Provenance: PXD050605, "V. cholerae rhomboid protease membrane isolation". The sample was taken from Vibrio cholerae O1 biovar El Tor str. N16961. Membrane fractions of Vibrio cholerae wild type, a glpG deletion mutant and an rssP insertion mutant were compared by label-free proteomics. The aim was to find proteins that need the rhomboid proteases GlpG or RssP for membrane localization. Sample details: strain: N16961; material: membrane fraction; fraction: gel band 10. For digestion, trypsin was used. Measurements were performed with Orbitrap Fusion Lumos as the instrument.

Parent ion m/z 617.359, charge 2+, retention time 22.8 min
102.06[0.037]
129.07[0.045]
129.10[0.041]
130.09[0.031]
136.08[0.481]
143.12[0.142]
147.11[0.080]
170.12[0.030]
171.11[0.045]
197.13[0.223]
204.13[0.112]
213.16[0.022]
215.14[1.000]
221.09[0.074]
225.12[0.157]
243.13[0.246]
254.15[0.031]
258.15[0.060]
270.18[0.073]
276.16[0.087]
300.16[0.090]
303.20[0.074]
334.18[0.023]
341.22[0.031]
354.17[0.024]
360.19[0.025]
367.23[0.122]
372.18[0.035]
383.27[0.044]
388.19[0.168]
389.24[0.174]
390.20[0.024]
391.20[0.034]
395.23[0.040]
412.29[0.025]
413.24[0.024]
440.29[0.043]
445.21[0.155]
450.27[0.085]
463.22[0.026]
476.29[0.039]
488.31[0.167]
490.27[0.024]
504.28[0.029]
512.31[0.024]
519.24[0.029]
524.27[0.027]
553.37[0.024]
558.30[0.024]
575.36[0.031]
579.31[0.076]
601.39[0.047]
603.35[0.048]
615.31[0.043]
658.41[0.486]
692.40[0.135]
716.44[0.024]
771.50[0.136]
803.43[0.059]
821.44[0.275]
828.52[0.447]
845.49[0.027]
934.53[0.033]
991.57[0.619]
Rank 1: EIYGLGIVLEK
Match confidence: 99%
Mods: none; Formula: C58H96N12O17; Theoretical neutral mass: 1232.7016 Da; Intensity explained: 64%; Backbone bonds with an ion: 9 of 10; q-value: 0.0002; Protein match: Uncharacterized protein (VC_1492, Q9KRZ1); Residues: 1368-1378; Order not fixed by the main ion series: E1-I2
Peak identities: 147.11: y1 | 276.16: y2 | 389.24: y3 | 488.31: y4 | 601.39: y5 | 658.41: y6 | 771.50: y7 | 828.52: y8 | 243.13: b2 | 463.22: b4 | 129.10: y1-H2O | 130.09: y1-NH3 | 258.15: y2-H2O | 225.12: b2-H2O | 388.19: b3-H2O | 445.21: b4-H2O | 615.31: b6-H2O | 102.06: a1 | 215.14: a2 | 143.12: internal GL-CO | 171.11: internal GL | 213.16: internal IV | 221.09: internal YG | 270.18: internal GIV | 334.18: internal IYG | 341.22: internal GLGI | 383.27: internal LGIV | 391.20: internal YGLG | 136.08: imm Y
Further peaks fit a co-eluting peptide: ELGIELEFVGK (2+), giving 204.13: y2 | 300.16: b3 | 303.20: y3 | 413.24: b4 | 450.27: y4 | 579.31: y5 | 692.40: y6 | 821.44: y7 | 934.53: y8